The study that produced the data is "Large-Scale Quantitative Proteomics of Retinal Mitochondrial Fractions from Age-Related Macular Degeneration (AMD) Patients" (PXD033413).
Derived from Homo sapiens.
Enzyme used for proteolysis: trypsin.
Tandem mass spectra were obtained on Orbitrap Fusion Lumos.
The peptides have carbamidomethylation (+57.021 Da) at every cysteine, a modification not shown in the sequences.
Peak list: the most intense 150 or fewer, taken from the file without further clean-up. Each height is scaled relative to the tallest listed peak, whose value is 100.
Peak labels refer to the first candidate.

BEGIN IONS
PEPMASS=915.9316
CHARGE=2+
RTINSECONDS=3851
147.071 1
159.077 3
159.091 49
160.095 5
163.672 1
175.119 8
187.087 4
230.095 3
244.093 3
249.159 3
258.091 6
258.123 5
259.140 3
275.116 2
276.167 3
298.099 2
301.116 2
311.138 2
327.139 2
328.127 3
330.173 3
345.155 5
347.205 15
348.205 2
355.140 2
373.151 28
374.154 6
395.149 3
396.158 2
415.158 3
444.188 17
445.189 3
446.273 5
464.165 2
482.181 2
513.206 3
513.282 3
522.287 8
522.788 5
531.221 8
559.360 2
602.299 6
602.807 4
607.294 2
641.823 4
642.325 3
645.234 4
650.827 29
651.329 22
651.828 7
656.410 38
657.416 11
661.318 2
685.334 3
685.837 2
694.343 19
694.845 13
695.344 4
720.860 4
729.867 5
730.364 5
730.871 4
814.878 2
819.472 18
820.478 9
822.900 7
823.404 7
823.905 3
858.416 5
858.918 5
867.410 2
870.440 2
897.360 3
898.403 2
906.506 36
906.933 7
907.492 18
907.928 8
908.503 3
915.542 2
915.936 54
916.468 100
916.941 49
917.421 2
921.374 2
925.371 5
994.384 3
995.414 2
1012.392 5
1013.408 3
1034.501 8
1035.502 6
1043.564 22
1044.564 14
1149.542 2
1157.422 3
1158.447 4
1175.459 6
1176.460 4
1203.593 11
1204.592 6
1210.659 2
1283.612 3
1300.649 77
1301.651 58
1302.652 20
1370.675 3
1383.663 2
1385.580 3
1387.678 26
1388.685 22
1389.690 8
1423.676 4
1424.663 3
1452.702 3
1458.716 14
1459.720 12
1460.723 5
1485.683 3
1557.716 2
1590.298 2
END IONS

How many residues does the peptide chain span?
Length: 16 residues.

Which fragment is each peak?
mz,ion
159.077,a2
159.091,Imm-W
160.095,Imm-W 13C
175.119,y1
230.095,internal PC-CO
258.091,internal PC
258.123,internal AW
259.140,y2-NH3
276.167,y2
298.099,internal CH
345.155,a3
347.205,y3
348.205,y3 13C
355.140,b3-H2O
373.151,b3
374.154,b3 13C
395.149,internal PCH
444.188,b4
445.189,b4 13C
446.273,y4
482.181,internal SPCH
513.206,b5-H2O
513.282,y9-H2O^2
522.287,y9^2
522.788,y9^2 13C
531.221,b5
559.360,y5
602.299,y10^2
602.807,y10^2 13C
641.823,y11-H2O^2
642.325,y11-H2O^2 13C
650.827,y11^2
651.329,y11^2 13C
651.828,y11^2 13C2
656.410,y6
657.416,y6 13C
685.334,y12-H2O^2
685.837,y12-H2O^2 13C
694.343,y12^2
694.845,y12^2 13C
695.344,y12^2 13C2
720.860,y13-H2O^2
729.867,y13^2
730.364,y13^2 13C
730.871,y13^2 13C2
819.472,y7
820.478,y7 13C
822.900,y14^2
823.404,y14^2 13C
823.905,y14^2 13C2
858.416,y15^2
858.918,y15^2 13C
906.506,y8
906.933,p-H2O^2
915.936,p^2
925.371,b8
994.384,b9-H2O
1012.392,b9
1043.564,y9
1044.564,y9 13C
1175.459,b10
1176.460,b10 13C
1203.593,y10
1204.592,y10 13C
1283.612,y11-NH3
1300.649,y11
1301.651,y11 13C
1302.652,y11 13C2
1387.678,y12
1388.685,y12 13C
1389.690,y12 13C2
1458.716,y13
1459.720,y13 13C
1460.723,y13 13C2

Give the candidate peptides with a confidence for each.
{"DAWASPCHSYPLVATR": "99%"}

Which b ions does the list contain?
b3, b4, b5, b8, b9 and b10.